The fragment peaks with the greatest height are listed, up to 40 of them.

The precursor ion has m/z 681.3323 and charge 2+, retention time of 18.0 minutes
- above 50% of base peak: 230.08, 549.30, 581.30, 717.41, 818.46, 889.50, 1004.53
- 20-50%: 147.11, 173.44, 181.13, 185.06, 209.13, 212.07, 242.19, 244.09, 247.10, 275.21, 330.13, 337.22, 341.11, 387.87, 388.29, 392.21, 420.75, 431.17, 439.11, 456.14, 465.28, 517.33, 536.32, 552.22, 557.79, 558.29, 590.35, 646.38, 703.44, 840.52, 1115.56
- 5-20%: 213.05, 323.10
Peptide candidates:
#1 DNQDATAEELKK: very high, 99%
Formula: C55H92N16O24; Error: +2.2 ppm; Explained intensity: 56%; Taxon: Clostridioides difficile; Observed mass: 1360.650 Da; Residues the ladder does not order: D1-N2
Fragment annotation: y1+ = 147.11; y2+ = 275.21; y3+ = 388.29; y4+ = 517.33; y5+ = 646.38; y6+ = 717.41; y7+ = 818.46; y8+ = 889.50; y9+ = 1004.53; b2+ = 230.08; y10-NH3+ = 1115.56; y10-H2O++ = 557.79; b2-H2O+ = 212.07; b2-NH3+ = 213.05; b3-NH3+ = 341.11; b4-NH3+ = 456.14; int LK = 242.19; int QD = 244.09; int AEE = 330.13; int TAEE = 431.17; y10-H2O++ M+1 = 558.29

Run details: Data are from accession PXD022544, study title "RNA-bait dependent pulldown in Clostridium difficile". This one is from Clostridioides difficile 630. RNA-binding proteins of Clostridium difficile strain 630 were captured from cell lysate with biotinylated bait RNAs on streptavidin beads and identified by mass spectrometry. Conditions of this sample: strain: 630; material: cell lysate; extract: RNA-bait pull-down eluate (streptavidin beads). Proteins were cut into peptides with trypsin. The mass spectrometer used was Orbitrap Fusion, with HCD as the fragmentation method.